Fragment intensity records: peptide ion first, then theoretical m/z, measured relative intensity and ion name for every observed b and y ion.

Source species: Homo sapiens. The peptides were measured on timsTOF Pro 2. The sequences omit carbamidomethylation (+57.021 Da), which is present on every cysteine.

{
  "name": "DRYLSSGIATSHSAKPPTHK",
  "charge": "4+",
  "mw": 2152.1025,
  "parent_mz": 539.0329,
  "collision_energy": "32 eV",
  "peaks": [[390.188,80.9,"b7^2"],[435.199,80.9,"b3"],[482.272,100.0,"y4"],[548.283,92.1,"b4"],[579.325,85.4,"y5"],[631.336,88.8,"y12^2"],[635.315,92.1,"b5"],[779.368,78.7,"b7"],[892.452,11.2,"b8"],[1002.548,75.3,"y9"],[1089.580,37.1,"y10"]]
}

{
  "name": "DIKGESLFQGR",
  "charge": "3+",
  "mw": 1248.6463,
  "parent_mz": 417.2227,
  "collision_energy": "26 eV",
  "peaks": [[232.140,68.2,"y2"],[360.199,47.2,"y3"],[447.227,21.4,"y8^2"],[507.267,100.0,"y4"],[511.275,32.2,"y9^2"],[543.277,19.1,"b5"],[620.352,7.5,"y5"],[630.309,48.7,"b6"],[743.393,16.9,"b7"]]
}

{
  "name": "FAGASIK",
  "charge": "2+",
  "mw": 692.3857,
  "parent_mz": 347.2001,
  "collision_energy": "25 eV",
  "peaks": [[276.134,33.8,"b3"],[347.229,44.0,"y3"],[418.266,26.1,"y4"],[475.287,50.2,"y5"],[546.325,100.0,"y6"]]
}